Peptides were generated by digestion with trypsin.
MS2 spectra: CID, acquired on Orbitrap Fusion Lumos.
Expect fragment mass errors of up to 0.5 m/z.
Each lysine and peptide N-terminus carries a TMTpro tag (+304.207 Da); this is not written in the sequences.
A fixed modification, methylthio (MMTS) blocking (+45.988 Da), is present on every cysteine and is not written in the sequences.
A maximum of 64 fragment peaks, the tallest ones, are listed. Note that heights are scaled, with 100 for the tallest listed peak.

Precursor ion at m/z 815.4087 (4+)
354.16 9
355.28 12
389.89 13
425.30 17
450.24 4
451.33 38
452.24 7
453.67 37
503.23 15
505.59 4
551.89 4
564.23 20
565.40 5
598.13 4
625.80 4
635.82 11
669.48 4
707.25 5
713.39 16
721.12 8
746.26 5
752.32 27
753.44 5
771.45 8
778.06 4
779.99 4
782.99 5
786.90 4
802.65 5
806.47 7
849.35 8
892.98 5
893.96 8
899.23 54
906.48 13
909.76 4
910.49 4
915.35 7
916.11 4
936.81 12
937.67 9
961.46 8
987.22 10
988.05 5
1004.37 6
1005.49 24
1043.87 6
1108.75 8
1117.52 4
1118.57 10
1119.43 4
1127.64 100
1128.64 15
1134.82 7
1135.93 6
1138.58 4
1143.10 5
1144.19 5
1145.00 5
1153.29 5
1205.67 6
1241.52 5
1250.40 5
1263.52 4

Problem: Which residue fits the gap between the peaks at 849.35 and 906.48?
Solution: Difference 57.13, in line with glycine (G) (residue mass 57.02).

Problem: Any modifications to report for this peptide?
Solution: The answer is no.

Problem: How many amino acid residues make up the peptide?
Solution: A total of 25 residues.

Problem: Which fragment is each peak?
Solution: 451.33 y(1) +K, 564.23 y(2) +L, 713.39 y(3) +C, 915.35 y(13)^2+, 1127.64 y(17)^2+, 752.32 y(17)^3+, 1205.67 y(19)^2+ +GV, 354.16 b(4)^2+, 389.89 b(5)^2+ +A, 849.35 b(6) +A, 425.30 b(6)^2+, 906.48 b(7) +G, 453.67 b(7)^2+, 1005.49 b(8) +V, 503.23 b(8)^2+, 893.96 b(15)^2+, 987.22 b(17)^2+ +GE, 1108.75 b(19)^2+ +DQ, 1118.57 y(17)-18^2+, 452.24 y(1) M+1, 565.40 y(2) M+1

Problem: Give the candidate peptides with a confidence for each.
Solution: SIMAAAGVPVVEGYHGEDQSDQCLK
Confidence in the match: 99%

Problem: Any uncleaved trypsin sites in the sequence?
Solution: Count: 0.

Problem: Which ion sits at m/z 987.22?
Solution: m/z: 987.22 | Ion: b(17)^2+ | Description: the first 17 residues (SIMAAAGVPVVEGYHGE), charge 2+

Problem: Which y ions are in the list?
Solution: y1, y2, y3, y13, y17 and y19.